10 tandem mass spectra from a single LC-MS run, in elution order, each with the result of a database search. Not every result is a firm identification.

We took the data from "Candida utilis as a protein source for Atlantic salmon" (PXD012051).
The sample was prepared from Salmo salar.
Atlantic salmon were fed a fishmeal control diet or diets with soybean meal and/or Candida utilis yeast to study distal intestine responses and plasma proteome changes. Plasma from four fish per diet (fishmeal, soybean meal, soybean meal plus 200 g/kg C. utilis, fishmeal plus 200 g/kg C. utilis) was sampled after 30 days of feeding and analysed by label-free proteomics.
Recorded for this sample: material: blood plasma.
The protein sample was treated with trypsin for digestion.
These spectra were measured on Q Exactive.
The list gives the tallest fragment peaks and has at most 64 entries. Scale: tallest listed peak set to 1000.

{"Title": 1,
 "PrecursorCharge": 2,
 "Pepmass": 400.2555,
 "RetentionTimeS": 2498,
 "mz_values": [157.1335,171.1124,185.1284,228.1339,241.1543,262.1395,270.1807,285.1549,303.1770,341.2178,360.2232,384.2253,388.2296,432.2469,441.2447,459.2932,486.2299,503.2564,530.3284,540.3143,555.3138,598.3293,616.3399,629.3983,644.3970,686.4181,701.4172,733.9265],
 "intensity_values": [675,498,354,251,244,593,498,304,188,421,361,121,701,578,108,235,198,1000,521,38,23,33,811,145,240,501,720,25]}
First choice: LGVAVNVK (0.99)
Modified residues: none; Formula: C36H66N10O10; Mass error: +0.1 ppm; Matched intensity: 37%; From protein: Apolipoprotein B-100 (LOC106571178, A0A1S3M854)
Peak identities: 360.2232 [y3] | 459.2932 [y4] | 530.3284 [y5] | 629.3983 [y6] | 686.4181 [y7] | 171.1124 [b2] | 270.1807 [b3] | 341.2178 [b4] | 228.1339 [internal-GVA] | 285.1549 [internal-AVN] | 384.2253 [internal-VAVN]

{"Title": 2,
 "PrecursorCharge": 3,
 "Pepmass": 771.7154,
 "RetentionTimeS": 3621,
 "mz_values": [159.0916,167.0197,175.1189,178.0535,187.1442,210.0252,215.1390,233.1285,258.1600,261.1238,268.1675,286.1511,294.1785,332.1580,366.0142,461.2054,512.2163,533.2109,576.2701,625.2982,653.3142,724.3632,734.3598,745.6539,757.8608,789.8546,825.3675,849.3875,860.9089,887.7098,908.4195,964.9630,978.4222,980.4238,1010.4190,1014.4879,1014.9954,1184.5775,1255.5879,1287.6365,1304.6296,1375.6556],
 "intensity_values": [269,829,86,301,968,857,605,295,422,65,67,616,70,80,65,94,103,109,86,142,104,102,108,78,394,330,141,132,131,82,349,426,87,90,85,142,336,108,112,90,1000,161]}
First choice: VWVLSDTHAPTKEDTNC[Carbamidomethyl]LAR (0.90)
Modified residues: carbamidomethylation on C17; Formula: C99H157N29O33S; Mass error: +1.1 ppm; Matched intensity: 40%; From protein: ferroxidase (cp, A0A1S3KL83)
Peak identities: 175.1189 [y1] | 734.3598 [y6] | 849.3875 [y7] | 978.4222 [y8] | 1304.6296 [y11] | 1375.6556 [y12] | 908.4195 [y16^2+] | 964.9630 [y17^2+] | 1014.4879 [y18^2+] | 286.1511 [b2] | 724.3632 [b13-NH3^2+] | 258.1600 [a2] | 159.0916 [imm. W] | 1014.9954 [y18^2+ M+1]

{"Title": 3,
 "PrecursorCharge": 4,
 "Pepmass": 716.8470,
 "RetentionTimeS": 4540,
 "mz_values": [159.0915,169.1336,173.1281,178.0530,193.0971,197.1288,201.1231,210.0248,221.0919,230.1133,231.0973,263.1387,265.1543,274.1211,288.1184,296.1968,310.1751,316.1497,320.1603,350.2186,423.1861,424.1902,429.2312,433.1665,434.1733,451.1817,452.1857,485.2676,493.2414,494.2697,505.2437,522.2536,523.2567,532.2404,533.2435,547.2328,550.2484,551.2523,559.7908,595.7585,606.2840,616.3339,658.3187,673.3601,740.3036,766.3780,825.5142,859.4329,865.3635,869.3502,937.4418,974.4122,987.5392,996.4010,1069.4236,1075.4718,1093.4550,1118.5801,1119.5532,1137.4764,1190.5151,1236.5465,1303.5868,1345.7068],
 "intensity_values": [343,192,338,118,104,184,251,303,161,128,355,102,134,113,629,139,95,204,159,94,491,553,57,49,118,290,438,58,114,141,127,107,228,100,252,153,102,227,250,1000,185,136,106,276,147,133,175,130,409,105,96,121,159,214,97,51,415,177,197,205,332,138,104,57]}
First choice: VLHVTHNSVMINWAAPPMGSDTNSER selected as M+1 (0.90)
Modified residues: none; Formula: C122H191N37O39S2; Matched intensity: 34%; From protein: Uncharacterized protein (LOC106570873, A0ABM3CXL7)
Peak identities: 505.2437 [y4] | 606.2840 [y5] | 865.3635 [y8] | 996.4010 [y9] | 1093.4550 [y10] | 547.2328 [y10^2+] | 1190.5151 [y11] | 595.7585 [y11^2+] | 350.2186 [b3] | 987.5392 [b9] | 494.2697 [b9^2+] | 1118.5801 [b10] | 559.7908 [b10^2+] | 616.3339 [b11^2+] | 1345.7068 [b12] | 673.3601 [b12^2+] | 485.2676 [b9-H2O^2+] | 159.0915 [imm. W]

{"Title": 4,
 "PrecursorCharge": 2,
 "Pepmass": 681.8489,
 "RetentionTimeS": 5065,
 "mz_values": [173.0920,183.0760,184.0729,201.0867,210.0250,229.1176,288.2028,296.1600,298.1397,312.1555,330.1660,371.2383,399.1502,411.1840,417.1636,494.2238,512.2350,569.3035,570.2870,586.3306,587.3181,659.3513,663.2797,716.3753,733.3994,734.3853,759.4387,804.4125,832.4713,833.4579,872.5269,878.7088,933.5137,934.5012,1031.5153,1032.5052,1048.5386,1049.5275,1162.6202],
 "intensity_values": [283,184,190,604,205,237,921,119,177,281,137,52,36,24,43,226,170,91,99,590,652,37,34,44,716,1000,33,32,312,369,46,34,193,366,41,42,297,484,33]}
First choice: EAIDTVFPSN[Deamidated]IR (0.98)
Modified residues: deamidation on N10; Formula: C60H95N15O21; Mass error: +0.4 ppm; Matched intensity: 66%
Peak identities: 288.2028 [y2] | 587.3181 [y5] | 734.3853 [y6] | 833.4579 [y7] | 934.5012 [y8] | 1049.5275 [y9] | 1162.6202 [y10] | 201.0867 [b2] | 569.3035 [y5-H2O] | 570.2870 [y5-NH3] | 716.3753 [y6-H2O] | 1031.5153 [y9-H2O] | 1032.5052 [y9-NH3] | 183.0760 [b2-H2O] | 296.1600 [b3-H2O] | 411.1840 [b4-H2O] | 512.2350 [b5-H2O] | 173.0920 [a2] | 229.1176 [internal-ID] | 312.1555 [internal-IDT-H2O] | 330.1660 [internal-IDT]

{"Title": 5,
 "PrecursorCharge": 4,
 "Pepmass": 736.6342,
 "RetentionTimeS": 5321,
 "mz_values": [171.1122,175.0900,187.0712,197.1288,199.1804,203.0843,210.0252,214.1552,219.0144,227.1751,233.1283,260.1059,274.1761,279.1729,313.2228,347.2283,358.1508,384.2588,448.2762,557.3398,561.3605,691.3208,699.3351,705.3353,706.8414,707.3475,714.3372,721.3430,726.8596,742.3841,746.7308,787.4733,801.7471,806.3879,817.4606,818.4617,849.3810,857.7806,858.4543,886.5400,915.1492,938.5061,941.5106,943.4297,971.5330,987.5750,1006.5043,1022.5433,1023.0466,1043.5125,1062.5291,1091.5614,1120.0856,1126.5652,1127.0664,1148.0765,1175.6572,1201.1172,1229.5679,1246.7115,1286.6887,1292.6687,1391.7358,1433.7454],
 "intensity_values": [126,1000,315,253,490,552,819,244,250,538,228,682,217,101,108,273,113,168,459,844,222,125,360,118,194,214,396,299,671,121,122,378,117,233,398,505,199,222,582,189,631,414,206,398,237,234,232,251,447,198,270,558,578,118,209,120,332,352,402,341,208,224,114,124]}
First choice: MAGLGLYGHYVRPHVGTYLD[Dehydrated]EAITSIK (0.70); alternatively MAGLGLYGHYVRPHVGTYLDE[Dehydrated]AITSIK (0.20)
The peaks do not settle the modification site.
Peak identities for the leading candidate: 347.2283 [y3] | 448.2762 [y4] | 561.3605 [y5] | 858.4543 [y8] | 971.5330 [y9] | 1292.6687 [y12] | 1391.7358 [y13] | 1022.5433 [y18^2+] | 746.7308 [y20^3+] | 1201.1172 [y21^2+] | 857.7806 [y23^3+] | 203.0843 [b2] | 260.1059 [b3] | 175.0900 [a2] | 358.1508 [internal-YGH] | 1023.0466 [y18^2+ M+1]

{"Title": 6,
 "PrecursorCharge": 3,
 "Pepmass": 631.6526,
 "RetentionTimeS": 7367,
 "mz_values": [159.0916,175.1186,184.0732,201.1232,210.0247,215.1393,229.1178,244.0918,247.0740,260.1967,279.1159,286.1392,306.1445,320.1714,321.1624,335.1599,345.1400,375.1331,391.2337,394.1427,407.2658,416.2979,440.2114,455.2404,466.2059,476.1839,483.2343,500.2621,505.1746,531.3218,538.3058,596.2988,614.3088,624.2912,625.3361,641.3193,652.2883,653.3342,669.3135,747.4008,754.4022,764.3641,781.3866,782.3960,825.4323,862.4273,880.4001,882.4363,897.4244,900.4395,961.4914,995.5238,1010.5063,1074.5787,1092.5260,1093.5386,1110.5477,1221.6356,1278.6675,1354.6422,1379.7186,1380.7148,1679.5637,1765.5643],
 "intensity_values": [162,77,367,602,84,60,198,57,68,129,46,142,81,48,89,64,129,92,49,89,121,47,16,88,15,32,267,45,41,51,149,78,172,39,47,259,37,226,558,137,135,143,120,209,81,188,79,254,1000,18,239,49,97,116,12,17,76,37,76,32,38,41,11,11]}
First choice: SSSSFVKSSITQIYDSR selected as M+1 (0.80); alternatively none of these (0.20)
Peak identities: 175.1186 [y1] | 653.3342 [y5] | 781.3866 [y6] | 882.4363 [y7] | 995.5238 [y8] | 897.4244 [b9] | 1010.5063 [b10] | 764.3641 [y6-NH3] | 1379.7186 [y12-NH3] | 244.0918 [b3-H2O] | 880.4001 [b9-NH3] | 440.2114 [b9-H2O^2+] | 1093.5386 [b11-H2O] | 782.3960 [y6 M+1] | 1380.7148 [y12-NH3 M+1]

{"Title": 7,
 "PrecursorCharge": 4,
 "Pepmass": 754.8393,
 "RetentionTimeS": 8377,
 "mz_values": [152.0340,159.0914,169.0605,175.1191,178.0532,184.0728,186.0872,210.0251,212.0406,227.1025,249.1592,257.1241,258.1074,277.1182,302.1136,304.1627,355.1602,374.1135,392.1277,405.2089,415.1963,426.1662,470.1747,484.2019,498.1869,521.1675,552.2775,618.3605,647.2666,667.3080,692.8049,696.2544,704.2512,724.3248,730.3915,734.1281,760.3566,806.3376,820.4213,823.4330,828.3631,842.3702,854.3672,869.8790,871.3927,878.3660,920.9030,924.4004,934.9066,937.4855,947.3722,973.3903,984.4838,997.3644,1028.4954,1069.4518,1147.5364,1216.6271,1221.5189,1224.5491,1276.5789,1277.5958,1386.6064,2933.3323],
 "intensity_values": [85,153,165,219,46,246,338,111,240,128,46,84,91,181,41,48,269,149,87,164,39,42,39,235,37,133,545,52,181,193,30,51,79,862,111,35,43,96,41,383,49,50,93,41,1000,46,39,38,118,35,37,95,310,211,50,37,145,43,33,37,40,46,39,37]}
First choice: GQASAQEWDILYPEQEYIFGDFTER plus an aluminium ion in place of three protons (+23.958 Da), site not determined (0.90)
From protein: Inter-alpha-trypsin inhibitor heavy chain H3 (LOC106565822, A0A1S3LD30)
Peak identities: 175.1191 [y1] | 304.1627 [y2] | 405.2089 [y3] | 552.2775 [y4] | 667.3080 [y5] | 724.3248 [y6] | 871.3927 [y7] | 984.4838 [y8] | 1147.5364 [y9] | 1276.5789 [y10] | 186.0872 [b2] | 257.1241 [b3] | 415.1963 [b5] | 696.2544 [b7] | 997.3644 [b9] | 1386.6064 [b12] | 854.3672 [y7-NH3] | 169.0605 [b2-NH3] | 227.1025 [internal-PE] | 258.1074 [internal-EQ] | 302.1136 [internal-WD] | 355.1602 [internal-PEQ] | 484.2019 [internal-PEQE] | 647.2666 [internal-PEQEY] | 760.3566 [internal-PEQEYI] | 159.0914 [imm. W]

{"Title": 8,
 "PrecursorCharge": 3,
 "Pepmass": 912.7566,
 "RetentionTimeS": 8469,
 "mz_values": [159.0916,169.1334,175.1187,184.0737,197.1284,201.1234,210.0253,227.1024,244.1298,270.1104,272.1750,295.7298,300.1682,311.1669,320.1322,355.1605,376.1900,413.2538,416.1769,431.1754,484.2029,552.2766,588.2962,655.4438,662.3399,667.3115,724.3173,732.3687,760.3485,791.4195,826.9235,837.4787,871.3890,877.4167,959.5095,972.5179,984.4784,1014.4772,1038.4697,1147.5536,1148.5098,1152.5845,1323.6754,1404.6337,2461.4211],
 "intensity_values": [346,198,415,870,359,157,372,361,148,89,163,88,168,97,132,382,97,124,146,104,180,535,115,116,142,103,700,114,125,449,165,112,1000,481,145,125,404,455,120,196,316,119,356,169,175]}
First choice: SAQEWDILYPEQEYIFGDFTER (0.90)
Modified residues: none; Formula: C126H174N28O41; Mass error: +3.2 ppm; Matched intensity: 41%; From protein: Inter-alpha-trypsin inhibitor heavy chain H3 (LOC106565822, A0A1S3LD30)
Peak identities: 175.1187 [y1] | 552.2766 [y4] | 667.3115 [y5] | 724.3173 [y6] | 871.3890 [y7] | 984.4784 [y8] | 1147.5536 [y9] | 1404.6337 [y11] | 416.1769 [b4] | 270.1104 [b3-NH3] | 355.1605 [internal-PEQ] | 484.2029 [internal-PEQE] | 760.3485 [internal-PEQEYI] | 159.0916 [imm. W]

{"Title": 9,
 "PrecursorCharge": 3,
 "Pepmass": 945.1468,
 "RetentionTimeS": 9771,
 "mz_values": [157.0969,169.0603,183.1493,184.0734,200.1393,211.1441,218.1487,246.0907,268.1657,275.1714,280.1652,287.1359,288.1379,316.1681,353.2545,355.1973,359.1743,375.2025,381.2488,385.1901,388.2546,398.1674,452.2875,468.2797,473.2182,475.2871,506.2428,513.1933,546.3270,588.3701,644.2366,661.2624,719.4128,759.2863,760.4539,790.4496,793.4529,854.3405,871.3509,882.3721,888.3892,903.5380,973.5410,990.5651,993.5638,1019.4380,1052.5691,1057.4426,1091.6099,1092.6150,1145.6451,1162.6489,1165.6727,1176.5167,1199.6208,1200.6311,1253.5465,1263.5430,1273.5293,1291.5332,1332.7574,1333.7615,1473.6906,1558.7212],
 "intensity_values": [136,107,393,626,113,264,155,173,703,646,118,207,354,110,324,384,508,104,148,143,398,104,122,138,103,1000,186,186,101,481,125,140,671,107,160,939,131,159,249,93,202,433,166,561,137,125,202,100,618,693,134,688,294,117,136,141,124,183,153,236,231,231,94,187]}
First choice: no peptide assigned

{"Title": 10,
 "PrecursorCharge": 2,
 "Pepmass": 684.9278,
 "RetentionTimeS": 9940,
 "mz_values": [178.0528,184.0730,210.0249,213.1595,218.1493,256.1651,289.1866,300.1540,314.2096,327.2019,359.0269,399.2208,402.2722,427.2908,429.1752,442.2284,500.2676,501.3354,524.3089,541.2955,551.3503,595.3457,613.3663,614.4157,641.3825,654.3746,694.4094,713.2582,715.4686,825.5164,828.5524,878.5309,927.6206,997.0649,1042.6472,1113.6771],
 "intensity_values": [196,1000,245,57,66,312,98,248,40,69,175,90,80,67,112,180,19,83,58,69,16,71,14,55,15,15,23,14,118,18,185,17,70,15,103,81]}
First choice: [Carbamyl]-VLADVLTIVIAAK (0.85); alternatively none of these (0.15)
Modified residues: carbamylation on the N-terminus; Formula: C63H113N15O18; Mass error: +1.6 ppm; Matched intensity: 49%
Peak identities: 218.1493 [y2] | 289.1866 [y3] | 402.2722 [y4] | 501.3354 [y5] | 614.4157 [y6] | 715.4686 [y7] | 828.5524 [y8] | 927.6206 [y9] | 1042.6472 [y10] | 1113.6771 [y11] | 256.1651 [b2] | 327.2019 [b3] | 442.2284 [b4] | 541.2955 [b5] | 654.3746 [b6] | 300.1540 [internal-LAD] | 399.2208 [internal-LADV] | 427.2908 [internal-VLTI]